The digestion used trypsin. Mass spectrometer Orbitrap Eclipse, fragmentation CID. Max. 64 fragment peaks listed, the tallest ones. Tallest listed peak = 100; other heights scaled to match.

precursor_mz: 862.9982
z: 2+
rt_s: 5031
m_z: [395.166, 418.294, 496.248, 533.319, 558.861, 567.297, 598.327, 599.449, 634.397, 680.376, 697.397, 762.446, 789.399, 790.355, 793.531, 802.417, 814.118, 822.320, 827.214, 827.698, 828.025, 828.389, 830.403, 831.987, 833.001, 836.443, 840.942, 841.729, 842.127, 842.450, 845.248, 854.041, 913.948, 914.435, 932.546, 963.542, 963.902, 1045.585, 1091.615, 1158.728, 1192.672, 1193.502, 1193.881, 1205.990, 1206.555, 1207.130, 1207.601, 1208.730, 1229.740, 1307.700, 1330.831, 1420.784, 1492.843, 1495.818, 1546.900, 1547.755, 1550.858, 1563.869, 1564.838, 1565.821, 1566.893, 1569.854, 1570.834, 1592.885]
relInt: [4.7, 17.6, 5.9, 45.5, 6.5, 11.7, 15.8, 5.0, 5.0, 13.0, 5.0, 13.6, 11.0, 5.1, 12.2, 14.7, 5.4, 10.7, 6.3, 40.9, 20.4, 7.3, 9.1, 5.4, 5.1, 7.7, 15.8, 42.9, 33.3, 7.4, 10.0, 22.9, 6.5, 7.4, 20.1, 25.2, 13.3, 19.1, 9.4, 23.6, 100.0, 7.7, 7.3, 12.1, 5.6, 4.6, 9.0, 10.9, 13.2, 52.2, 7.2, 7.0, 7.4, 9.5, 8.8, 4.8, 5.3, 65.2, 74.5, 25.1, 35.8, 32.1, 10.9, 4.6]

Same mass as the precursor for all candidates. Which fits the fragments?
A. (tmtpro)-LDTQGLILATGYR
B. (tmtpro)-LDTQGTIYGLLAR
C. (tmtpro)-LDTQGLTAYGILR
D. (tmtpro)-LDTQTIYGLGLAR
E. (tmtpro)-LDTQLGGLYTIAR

Choose A, (tmtpro)-LDTQGLILATGYR. b and y ions with a match: 17 for A, 9 for B, 10 for C, 9 for D and 10 for E.

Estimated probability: 99%
Annotation: y11 1192.672, y12 1307.700, b2 533.319, y9 963.542, b8 1158.728, b6 932.546, b7 1045.585, b1 418.294, b5-NH3 802.417, b4 762.446, b9 1229.740, y6 680.376, y5 567.297, y10 1091.615, b10 1330.831, y4 496.248, b12 1550.858, b3 634.397